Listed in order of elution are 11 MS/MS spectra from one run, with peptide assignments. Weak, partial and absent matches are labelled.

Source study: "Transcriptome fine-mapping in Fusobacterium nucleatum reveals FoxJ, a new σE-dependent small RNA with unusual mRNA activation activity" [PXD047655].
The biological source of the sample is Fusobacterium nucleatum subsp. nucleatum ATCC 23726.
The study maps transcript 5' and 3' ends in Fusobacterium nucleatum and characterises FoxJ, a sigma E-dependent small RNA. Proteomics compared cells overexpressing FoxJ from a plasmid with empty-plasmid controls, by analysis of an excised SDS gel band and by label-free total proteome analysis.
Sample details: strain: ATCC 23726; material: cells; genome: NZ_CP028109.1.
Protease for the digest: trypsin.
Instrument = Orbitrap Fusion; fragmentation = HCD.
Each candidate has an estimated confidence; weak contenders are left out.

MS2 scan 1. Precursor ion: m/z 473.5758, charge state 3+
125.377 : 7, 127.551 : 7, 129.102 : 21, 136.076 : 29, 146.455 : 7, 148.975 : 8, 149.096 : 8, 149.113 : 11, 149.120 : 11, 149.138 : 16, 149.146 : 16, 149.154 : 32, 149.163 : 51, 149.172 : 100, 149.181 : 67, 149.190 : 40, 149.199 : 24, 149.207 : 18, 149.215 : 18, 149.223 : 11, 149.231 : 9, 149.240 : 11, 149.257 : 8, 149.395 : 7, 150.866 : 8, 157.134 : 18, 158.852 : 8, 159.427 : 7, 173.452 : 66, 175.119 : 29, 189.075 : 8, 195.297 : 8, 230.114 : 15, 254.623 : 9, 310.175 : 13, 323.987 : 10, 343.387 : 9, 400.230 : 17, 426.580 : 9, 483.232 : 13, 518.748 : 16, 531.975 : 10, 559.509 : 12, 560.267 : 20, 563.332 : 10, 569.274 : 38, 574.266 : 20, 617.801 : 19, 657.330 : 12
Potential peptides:
1. IAPTAH(+57.02)NEQPQR (confidence 0.70)
2. something unlisted (confidence 0.30)
Explained peaks: {"a2": 157.134, "y1": 175.119, "y3": 400.230, "y7^2": 483.232, "y8^2": 518.748, "y9-H2O^2": 560.267, "y9^2": 569.274, "y10^2": 617.801, "y5": 657.330}

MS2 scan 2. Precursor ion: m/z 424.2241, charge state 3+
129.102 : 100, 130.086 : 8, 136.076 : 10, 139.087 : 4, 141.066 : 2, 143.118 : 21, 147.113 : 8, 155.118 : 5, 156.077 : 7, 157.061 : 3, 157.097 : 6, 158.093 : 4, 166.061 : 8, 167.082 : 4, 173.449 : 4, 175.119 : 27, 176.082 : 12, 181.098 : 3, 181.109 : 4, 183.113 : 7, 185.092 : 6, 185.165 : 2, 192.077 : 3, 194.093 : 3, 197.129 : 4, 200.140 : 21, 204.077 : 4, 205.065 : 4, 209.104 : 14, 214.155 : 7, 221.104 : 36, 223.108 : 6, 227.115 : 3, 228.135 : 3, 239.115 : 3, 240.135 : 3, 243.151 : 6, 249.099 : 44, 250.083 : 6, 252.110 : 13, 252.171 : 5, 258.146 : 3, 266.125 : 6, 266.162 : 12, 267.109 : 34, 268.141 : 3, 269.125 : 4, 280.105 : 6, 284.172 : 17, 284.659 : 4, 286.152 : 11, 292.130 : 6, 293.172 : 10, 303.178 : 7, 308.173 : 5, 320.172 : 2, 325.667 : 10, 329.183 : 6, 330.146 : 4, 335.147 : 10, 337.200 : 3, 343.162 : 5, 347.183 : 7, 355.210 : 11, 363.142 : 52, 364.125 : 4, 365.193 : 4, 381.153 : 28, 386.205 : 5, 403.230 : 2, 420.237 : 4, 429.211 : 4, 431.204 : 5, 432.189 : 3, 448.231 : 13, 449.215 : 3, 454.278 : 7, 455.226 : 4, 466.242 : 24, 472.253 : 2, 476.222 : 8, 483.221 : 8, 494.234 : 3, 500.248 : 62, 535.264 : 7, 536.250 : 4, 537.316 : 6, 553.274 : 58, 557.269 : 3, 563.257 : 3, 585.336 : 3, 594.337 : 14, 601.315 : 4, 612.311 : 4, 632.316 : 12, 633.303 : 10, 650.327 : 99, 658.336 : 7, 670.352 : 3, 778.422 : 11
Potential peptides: unidentified

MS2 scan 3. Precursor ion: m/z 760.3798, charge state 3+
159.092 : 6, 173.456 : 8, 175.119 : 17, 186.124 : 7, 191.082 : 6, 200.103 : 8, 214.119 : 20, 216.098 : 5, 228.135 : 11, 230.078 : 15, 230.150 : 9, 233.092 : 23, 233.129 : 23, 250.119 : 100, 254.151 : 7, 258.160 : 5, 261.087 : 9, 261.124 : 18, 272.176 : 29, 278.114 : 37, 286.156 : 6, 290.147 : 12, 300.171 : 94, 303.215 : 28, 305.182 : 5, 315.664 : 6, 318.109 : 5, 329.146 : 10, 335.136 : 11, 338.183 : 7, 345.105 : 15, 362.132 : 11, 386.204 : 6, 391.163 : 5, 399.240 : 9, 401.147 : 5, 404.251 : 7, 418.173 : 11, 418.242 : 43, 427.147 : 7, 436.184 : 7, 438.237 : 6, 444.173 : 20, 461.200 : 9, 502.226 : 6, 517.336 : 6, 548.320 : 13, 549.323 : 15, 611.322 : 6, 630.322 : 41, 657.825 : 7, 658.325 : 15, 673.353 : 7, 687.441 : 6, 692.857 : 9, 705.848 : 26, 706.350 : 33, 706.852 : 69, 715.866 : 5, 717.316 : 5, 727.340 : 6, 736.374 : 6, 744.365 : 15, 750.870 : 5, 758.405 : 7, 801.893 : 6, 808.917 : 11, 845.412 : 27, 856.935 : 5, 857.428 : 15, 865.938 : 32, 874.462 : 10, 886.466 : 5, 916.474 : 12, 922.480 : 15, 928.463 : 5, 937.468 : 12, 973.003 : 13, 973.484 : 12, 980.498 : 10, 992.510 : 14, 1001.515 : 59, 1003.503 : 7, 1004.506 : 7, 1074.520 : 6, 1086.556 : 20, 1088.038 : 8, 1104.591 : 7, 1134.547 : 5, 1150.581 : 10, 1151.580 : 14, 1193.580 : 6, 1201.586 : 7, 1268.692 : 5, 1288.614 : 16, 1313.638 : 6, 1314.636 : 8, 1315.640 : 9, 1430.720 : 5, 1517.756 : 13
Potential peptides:
1. NYGTINVSK(+14.02)SDLQTNPDDRK (confidence 0.90)
Cleavages seen: 15 of 19; Taxon: Fusobacterium nucleatum; Residues whose order the peaks leave open: N1-Y2, L12-Q13, P16-D17, R19-K20
Explained peaks: {"int. NV-CO": 186.124, "int. NV": 214.119, "int. TN": 216.098, "int. IN": 228.135, "int. SK(+14.02)": 230.150, "a2": 250.119, "b2-NH3": 261.087, "b2": 278.114, "y2": 303.215, "y5^2": 315.664, "b3-NH3": 318.109, "b3": 335.136, "int. GTIN": 386.204, "b4-H2O": 418.173, "y3": 418.242, "b4": 436.184, "y5": 630.322, "y12^2": 715.866, "y6-NH3": 727.340, "y6": 744.365, "y13-NH3^2": 750.870, "y14^2": 808.917, "y7": 845.412, "y15-H2O^2": 856.935, "y15-NH3^2": 857.428, "y15^2": 865.938, "y16^2": 922.480, "y17^2": 973.003, "y18-H2O^2": 992.510, "y18^2": 1001.515, "y9": 1086.556, "b11": 1193.580, "y10": 1201.586, "y11": 1288.614, "y12": 1430.720, "y13": 1517.756}

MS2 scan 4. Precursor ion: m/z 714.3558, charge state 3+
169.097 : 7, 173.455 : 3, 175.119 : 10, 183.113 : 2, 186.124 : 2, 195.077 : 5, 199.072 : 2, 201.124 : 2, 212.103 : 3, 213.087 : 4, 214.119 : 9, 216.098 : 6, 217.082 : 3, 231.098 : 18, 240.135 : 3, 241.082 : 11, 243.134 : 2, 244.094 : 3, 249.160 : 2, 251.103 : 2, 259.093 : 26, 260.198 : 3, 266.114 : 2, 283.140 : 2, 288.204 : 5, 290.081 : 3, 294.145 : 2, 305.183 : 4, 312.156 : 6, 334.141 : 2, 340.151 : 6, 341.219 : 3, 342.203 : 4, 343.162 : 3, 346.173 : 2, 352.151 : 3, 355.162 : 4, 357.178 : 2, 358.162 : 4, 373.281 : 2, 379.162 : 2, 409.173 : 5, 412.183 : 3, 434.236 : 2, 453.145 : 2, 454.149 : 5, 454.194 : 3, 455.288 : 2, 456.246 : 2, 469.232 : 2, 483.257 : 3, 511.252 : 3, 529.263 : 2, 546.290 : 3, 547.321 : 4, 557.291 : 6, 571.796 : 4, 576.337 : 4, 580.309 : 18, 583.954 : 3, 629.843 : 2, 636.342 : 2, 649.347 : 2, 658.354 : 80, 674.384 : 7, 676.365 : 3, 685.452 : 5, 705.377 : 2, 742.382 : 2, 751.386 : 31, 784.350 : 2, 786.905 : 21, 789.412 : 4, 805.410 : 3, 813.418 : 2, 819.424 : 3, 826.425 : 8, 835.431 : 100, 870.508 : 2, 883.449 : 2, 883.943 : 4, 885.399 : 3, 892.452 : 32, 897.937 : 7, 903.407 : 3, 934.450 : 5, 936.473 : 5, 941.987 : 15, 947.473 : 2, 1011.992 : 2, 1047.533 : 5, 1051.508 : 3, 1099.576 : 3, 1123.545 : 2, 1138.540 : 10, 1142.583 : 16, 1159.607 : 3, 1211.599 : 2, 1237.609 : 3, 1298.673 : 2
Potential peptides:
1. KGDVEN(+0.98)GTTVSDFDKEEIR as its M+1 isotope (confidence 0.80)
2. KGDVENGTTVSDFDKEEIR as its M+2 isotope (confidence 0.10)
Explained peaks (first sequence): {"b2-NH3": 169.097, "y1": 175.119, "b2": 186.124, "b3-H2O": 283.140, "y2": 288.204, "b5-H2O": 511.252, "b5": 529.263, "y4": 546.290, "y5": 674.384, "b8-H2O": 784.350, "y6": 789.412, "b9-H2O": 885.399, "b9": 903.407, "y7": 936.473, "y8": 1051.508, "y9": 1138.540, "y10": 1237.609}

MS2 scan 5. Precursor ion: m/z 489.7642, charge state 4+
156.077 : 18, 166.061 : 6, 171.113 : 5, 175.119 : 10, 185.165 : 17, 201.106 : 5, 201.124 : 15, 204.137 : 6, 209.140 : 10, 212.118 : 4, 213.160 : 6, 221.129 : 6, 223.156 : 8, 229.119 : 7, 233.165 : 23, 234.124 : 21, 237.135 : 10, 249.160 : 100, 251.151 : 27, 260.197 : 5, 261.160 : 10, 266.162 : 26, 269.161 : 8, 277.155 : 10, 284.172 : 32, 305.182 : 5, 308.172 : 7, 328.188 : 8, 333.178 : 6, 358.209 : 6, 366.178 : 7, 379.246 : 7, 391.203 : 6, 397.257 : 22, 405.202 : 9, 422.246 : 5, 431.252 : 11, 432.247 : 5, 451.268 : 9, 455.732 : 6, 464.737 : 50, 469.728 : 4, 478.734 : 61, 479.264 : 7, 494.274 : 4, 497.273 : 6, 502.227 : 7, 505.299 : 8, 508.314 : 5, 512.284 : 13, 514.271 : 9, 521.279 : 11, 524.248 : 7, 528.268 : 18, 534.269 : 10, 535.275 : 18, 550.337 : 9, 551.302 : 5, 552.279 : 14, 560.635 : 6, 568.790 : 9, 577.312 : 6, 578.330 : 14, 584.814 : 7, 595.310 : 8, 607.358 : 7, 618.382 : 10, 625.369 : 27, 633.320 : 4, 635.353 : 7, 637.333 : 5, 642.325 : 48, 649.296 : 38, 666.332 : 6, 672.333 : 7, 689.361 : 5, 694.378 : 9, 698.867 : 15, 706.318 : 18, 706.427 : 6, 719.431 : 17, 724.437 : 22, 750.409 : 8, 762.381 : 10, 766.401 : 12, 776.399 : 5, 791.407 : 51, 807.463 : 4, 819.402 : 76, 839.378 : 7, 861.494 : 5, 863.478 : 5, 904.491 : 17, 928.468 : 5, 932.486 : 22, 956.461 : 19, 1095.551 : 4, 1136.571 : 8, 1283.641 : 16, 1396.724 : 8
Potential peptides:
1. YIFTERN(+0.98)GIHVIDLHK (confidence 0.80)
2. something unlisted (confidence 0.20)
Explained peaks: {"a2": 249.160, "y2-H2O": 266.162, "b2": 277.155, "y2": 284.172, "int. GIH": 308.172, "int. VID": 328.188, "int. DLH": 366.178, "y3-H2O": 379.246, "y3": 397.257, "y7-H2O^2": 422.246, "y7^2": 431.252, "int. IDLH": 479.264, "y4-H2O": 494.274, "int. TERN(+0.98)": 502.227, "y4": 512.284, "int. FTER": 534.269, "y14^3": 560.635, "y5-H2O": 607.358, "y5": 625.369, "y6-H2O": 706.427, "y6": 724.437, "y7": 861.494, "b9": 1095.551}

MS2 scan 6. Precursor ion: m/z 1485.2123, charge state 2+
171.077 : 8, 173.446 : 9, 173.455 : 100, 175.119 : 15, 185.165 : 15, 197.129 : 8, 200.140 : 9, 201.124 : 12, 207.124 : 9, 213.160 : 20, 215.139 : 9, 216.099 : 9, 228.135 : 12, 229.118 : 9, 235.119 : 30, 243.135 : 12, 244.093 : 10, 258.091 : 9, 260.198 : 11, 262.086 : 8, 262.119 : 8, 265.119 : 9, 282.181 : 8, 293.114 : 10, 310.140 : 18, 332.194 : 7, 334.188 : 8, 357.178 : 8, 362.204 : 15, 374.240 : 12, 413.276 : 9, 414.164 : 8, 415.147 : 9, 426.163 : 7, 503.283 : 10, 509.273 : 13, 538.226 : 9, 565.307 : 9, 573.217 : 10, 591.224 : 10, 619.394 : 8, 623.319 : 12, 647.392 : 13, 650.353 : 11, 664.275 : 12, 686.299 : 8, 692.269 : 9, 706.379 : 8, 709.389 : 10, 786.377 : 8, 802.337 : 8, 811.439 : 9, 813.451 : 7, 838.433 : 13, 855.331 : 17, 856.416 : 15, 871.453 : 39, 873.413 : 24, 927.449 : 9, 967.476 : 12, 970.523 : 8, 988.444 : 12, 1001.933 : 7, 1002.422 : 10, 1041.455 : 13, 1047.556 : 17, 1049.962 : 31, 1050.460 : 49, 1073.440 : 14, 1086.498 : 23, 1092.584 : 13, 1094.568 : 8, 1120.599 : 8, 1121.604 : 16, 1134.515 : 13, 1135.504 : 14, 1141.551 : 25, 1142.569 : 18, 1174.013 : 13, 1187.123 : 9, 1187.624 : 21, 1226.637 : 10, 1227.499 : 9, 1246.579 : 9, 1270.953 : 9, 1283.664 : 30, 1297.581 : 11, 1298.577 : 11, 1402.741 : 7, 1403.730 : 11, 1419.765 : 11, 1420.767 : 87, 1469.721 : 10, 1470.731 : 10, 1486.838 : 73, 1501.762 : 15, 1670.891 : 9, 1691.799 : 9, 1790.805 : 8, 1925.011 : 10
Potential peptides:
1. VLVTPHVGSYTDEAASNM(+15.99)IETSFENLK as its M+1 isotope (confidence 0.50)
2. VLVTPHVGSYTDEAASN(+0.98)M(+15.99)IETSFENLK (confidence 0.40)
Taxon: Fusobacterium nucleatum
Explained peaks (first sequence): {"a2": 185.165, "b2": 213.160, "y2": 260.198, "y3": 374.240, "b4": 413.276, "y4": 503.283, "a6": 619.394, "b6": 647.392, "y5": 650.353, "y7": 838.433, "y8": 967.476, "b14": 1469.721, "b14 iso1": 1470.731}

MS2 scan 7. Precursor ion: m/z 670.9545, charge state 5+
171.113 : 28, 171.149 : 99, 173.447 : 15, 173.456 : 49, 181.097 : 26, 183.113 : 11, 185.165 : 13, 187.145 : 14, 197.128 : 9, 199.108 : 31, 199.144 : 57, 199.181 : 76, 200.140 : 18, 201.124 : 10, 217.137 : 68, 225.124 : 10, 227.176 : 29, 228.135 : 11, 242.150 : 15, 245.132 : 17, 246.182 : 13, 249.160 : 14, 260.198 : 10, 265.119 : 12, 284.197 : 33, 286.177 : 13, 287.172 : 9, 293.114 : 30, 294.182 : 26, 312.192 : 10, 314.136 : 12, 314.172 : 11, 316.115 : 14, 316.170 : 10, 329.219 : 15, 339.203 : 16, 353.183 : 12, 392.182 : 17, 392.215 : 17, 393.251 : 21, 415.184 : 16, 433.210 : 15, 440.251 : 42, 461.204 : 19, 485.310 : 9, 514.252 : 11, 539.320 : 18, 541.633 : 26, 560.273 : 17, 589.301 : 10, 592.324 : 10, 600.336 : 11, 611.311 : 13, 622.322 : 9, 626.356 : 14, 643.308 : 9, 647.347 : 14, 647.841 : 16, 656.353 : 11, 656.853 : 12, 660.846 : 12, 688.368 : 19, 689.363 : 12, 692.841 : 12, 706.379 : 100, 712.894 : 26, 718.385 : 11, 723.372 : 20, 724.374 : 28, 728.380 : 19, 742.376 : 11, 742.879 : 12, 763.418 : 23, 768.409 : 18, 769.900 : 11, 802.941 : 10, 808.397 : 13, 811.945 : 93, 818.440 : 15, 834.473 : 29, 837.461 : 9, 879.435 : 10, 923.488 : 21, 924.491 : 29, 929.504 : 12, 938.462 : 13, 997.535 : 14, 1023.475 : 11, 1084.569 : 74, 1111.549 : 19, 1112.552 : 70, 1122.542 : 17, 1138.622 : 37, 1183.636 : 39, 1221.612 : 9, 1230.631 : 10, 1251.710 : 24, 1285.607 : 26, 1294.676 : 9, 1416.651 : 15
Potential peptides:
1. VVSAKDSNKYEVYMLPTLQVSYKPTDFVK as its M+1 isotope (confidence 0.99)
Cleavages seen: 19 of 28; Taxon: Fusobacterium nucleatum; Residues whose order the peaks leave open: A4-K5, S7-K9, Y10-E11, M14-L15, P24-D26, V28-K29
Explained peaks: {"a2": 171.149, "y3^2": 197.128, "b2": 199.144, "y2": 246.182, "b3": 286.177, "int. SAK": 287.172, "int. LPT-H2O": 294.182, "int. LPT": 312.192, "int. PTD": 314.136, "b4-H2O": 339.203, "int. YEV": 392.182, "y3": 393.251, "int. PTLQ": 440.251, "int. PTDF": 461.204, "b5": 485.310, "int. PTLQV": 539.320, "y14^3": 541.633, "int. PTDFV": 560.273, "y10^2": 592.324, "b6": 600.336, "b11^2": 611.311, "int. PTLQVS": 626.356, "y11-H2O^2": 647.347, "y11-NH3^2": 647.841, "y11^2": 656.353, "y11^2 iso1": 656.853, "b12^2": 660.846, "y6-H2O": 688.368, "y6": 706.379, "y12^2": 712.894, "b13^2": 742.376, "b13^2 iso1": 742.879, "y13^2": 763.418, "y14-H2O^2": 802.941, "y14^2": 811.945, "y7": 834.473, "b9": 929.504, "y8": 997.535, "y9": 1084.569, "y10": 1183.636, "b11": 1221.612, "y11-NH3": 1294.676}

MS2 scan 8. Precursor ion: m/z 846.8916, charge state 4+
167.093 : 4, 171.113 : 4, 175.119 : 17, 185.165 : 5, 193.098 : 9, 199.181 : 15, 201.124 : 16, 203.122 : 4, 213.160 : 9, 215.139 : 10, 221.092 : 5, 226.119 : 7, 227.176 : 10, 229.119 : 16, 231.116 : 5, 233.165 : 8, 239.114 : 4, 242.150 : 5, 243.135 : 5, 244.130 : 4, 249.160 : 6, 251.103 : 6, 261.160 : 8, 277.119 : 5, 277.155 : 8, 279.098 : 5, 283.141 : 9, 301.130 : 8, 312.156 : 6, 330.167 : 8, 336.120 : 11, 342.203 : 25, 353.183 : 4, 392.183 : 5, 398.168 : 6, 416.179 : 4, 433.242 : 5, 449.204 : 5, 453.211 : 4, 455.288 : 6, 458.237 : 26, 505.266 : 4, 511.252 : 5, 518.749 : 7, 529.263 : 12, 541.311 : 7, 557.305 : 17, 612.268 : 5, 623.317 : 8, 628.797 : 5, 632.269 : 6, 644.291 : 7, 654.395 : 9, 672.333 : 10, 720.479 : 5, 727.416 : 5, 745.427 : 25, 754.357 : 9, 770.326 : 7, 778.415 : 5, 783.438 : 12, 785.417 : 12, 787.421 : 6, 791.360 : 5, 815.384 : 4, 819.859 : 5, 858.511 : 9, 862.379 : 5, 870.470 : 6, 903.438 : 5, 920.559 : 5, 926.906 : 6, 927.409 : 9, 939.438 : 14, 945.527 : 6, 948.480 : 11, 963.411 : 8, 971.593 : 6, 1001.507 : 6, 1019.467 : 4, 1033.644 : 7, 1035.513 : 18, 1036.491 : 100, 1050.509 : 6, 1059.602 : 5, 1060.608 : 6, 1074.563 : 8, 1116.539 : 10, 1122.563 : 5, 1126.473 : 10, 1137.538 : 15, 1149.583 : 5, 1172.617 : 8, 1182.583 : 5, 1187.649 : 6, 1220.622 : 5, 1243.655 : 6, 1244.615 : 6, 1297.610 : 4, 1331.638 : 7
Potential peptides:
1. DGDKIDFGDYHFEVVDLSGHTPGQMGIYDR as its M+1 isotope (confidence 0.99)
Cleavages seen: 17 of 29; Taxon: Fusobacterium nucleatum; Residues whose order the peaks leave open: D1-K4, G8-D9, F12-E13, V15-D16, L17-H20, G23-Q24, G26-I27, Y28-D29
Explained peaks: {"y1": 175.119, "int. PGQ": 283.141, "int. GDY": 336.120, "int. IYD": 392.183, "b4-H2O": 398.168, "b4": 416.179, "int. GIYD": 449.204, "y3": 453.211, "y14^3": 511.252, "y9^2": 518.749, "b5": 529.263, "y5": 623.317, "y11-H2O^2": 628.797, "b11^2": 632.269, "b6": 644.291, "y6": 754.357, "b13^2": 770.326, "b7": 791.360, "b14^2": 819.859, "b16^2": 926.906, "b16^2 iso1": 927.409, "y8": 939.438, "b9": 963.411, "y9-NH3": 1019.467, "y9": 1036.491, "b10": 1126.473, "y10": 1137.538}

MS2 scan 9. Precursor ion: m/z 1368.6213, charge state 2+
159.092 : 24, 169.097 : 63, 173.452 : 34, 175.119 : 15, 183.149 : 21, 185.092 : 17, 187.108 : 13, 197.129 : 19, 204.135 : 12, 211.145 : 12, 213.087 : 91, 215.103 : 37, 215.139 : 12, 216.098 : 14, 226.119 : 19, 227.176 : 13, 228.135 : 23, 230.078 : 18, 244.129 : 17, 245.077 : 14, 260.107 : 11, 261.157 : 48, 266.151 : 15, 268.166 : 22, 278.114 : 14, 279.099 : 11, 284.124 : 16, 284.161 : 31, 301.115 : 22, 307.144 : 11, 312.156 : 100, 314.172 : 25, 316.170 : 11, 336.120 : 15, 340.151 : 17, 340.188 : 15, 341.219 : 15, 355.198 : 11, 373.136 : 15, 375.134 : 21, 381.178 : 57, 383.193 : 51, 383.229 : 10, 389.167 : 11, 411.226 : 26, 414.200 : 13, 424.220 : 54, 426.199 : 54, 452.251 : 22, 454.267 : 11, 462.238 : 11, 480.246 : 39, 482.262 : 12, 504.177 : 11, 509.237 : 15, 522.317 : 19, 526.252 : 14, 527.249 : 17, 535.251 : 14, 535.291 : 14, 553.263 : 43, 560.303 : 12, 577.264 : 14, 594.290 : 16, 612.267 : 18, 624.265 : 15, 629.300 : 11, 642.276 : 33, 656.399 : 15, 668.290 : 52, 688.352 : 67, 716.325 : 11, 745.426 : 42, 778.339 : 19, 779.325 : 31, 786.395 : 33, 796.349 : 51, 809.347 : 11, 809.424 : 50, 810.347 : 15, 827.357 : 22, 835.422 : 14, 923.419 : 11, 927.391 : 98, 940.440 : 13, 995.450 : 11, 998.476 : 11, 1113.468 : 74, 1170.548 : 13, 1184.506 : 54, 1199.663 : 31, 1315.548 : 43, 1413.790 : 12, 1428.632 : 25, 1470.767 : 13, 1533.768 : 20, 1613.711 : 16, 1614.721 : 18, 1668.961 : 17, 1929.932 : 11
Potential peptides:
1. VDVPAPDVNTN(+0.98)GQIMAWMQDEYNK (confidence 0.75)
2. VDVPAPDVN(+0.98)TNGQIMAWMQDEYNK (confidence 0.20)
Taxon: Fusobacterium nucleatum
Explained peaks (first sequence): {"immonium W": 159.092, "a2": 187.108, "b2": 215.103, "y2-NH3": 244.129, "y2": 261.157, "int. PAP": 266.151, "int. VPA": 268.166, "int. APD": 284.124, "int. N(+0.98)GQ": 301.115, "int. DVP": 312.156, "b3": 314.172, "int. IMA": 316.170, "int. QDE": 373.136, "int. MQD": 375.134, "int. PAPD": 381.178, "int. DVPA": 383.193, "a4": 383.229, "int. MAW": 389.167, "b4": 411.226, "int. N(+0.98)GQI": 414.200, "y3": 424.220, "int. PDVN": 426.199, "a5": 454.267, "int. PAPDV": 480.246, "b5": 482.262, "int. MQDE": 504.177, "int. PDVNT": 527.249, "y4-H2O": 535.251, "y4": 553.263, "int. PAPDVN": 594.290, "int. PDVNTN(+0.98)": 642.276, "y5": 668.290, "y6-H2O": 778.339, "y6-NH3": 779.325, "y6": 796.349, "y7": 927.391, "y8": 1113.468, "y9": 1184.506, "y10": 1315.548, "y11": 1428.632, "y13": 1613.711, "y13 iso1": 1614.721}

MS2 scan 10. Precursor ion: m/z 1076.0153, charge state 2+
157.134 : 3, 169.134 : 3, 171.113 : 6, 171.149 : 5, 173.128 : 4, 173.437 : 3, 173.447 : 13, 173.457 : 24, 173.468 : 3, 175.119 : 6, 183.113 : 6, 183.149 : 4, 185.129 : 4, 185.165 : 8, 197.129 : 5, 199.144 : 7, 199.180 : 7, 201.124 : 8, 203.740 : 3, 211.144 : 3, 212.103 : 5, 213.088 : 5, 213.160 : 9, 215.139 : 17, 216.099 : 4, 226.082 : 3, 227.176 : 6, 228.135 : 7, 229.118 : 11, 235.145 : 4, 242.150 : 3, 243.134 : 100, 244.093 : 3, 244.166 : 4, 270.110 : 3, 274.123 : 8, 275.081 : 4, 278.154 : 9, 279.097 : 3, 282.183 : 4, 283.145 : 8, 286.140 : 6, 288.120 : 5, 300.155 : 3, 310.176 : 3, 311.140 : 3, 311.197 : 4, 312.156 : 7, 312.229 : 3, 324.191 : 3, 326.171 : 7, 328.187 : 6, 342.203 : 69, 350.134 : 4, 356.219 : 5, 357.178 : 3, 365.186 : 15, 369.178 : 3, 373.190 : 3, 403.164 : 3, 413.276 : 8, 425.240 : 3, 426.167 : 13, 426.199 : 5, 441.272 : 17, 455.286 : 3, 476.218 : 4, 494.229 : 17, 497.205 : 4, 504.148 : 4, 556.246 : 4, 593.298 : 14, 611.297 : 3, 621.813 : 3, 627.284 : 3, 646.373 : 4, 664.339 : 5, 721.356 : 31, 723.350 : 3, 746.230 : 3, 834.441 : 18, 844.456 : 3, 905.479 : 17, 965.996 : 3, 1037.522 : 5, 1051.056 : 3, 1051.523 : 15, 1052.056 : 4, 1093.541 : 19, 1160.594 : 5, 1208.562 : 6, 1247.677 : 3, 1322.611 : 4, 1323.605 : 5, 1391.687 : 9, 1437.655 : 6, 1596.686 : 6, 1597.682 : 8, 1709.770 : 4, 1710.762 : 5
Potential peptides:
1. IEVVIC(+57.02)N(+0.98)NDGMALGAVESMK (confidence 0.45)
2. IEVVIC(+57.02)NN(+0.98)DGMALGAVESMK (confidence 0.45)
3. IEVVIC(+57.02)NNDGMALGAVESMK as its M+1 isotope (confidence 0.10)
Taxon: Fusobacterium nucleatum
Explained peaks (first sequence): {"int. AL-CO": 157.134, "int. LG": 171.113, "int. VV-CO": 171.149, "int. AL": 185.129, "int. VI-CO": 185.165, "int. VV": 199.144, "int. EV-CO": 201.124, "int. VI": 213.160, "a2": 215.139, "int. GAV": 228.135, "int. EV": 229.118, "int. ALG": 242.150, "b2": 243.134, "int. IC(+57.02)": 274.123, "y2": 278.154, "int. AVE": 300.155, "int. EVV-H2O": 310.176, "int. VVI": 312.229, "b3-H2O": 324.191, "int. EVV": 328.187, "b3": 342.203, "int. GAVE": 357.178, "y3": 365.186, "int. VIC(+57.02)": 373.190, "a4": 413.276, "b4": 441.272, "y4-H2O": 476.218, "y4": 494.229, "y5": 593.298, "y6": 664.339, "y7": 721.356, "y8": 834.441, "y9": 905.479, "y11": 1093.541, "y12": 1208.562, "y13": 1322.611, "y13 iso1": 1323.605, "y15": 1597.682, "y16": 1710.762}

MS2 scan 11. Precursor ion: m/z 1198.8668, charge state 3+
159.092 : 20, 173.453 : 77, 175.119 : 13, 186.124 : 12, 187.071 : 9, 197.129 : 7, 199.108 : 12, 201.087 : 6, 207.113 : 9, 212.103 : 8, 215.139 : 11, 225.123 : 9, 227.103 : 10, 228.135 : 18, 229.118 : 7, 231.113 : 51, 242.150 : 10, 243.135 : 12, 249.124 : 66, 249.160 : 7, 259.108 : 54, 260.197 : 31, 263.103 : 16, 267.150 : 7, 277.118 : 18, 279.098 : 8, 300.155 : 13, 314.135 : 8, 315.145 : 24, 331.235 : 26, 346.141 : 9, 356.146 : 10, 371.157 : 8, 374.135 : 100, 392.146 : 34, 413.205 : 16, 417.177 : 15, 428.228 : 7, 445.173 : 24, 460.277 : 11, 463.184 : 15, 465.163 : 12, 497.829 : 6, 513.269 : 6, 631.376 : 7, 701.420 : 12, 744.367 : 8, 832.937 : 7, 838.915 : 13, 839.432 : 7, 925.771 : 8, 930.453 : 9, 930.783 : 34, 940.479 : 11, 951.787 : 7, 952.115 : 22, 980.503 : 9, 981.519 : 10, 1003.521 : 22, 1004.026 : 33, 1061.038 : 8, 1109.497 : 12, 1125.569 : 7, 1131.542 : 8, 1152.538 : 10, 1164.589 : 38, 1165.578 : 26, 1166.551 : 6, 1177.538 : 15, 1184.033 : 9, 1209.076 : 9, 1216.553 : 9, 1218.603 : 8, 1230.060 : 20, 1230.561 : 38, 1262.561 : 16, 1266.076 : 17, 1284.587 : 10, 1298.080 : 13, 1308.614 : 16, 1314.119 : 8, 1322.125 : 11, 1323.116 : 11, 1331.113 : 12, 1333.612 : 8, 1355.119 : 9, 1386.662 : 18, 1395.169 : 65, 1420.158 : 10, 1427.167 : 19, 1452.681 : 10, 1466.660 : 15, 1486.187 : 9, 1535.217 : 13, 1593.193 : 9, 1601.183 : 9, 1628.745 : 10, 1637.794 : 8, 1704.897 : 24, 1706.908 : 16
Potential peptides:
1. EFDAYDPEEM(+15.99)TEDVIRDREEMFEQLEALK as its M+1 isotope (confidence 0.90)
Cleavages seen: 13 of 28; Taxon: Fusobacterium nucleatum; Residues whose order the peaks leave open: E1-F2, Y5-D6, P7-E8, E9-T11, V14-R16, D17-E23, Q24-L25, L28-K29
Explained peaks: {"a2": 249.124, "b2-H2O": 259.108, "y2": 260.197, "b2": 277.118, "y3": 331.235, "int. PEE": 356.146, "b3-H2O": 374.135, "b3": 392.146, "b4-H2O": 445.173, "y4": 460.277, "b4": 463.184, "int. DAYD": 465.163, "y6": 701.420, "y16^2": 1003.521, "y16^2 iso1": 1004.026, "y17^2": 1061.038, "y18^2": 1125.569, "y21^2": 1314.119, "y23-CH4SO^2": 1395.169, "y23^2": 1427.167, "y13": 1637.794}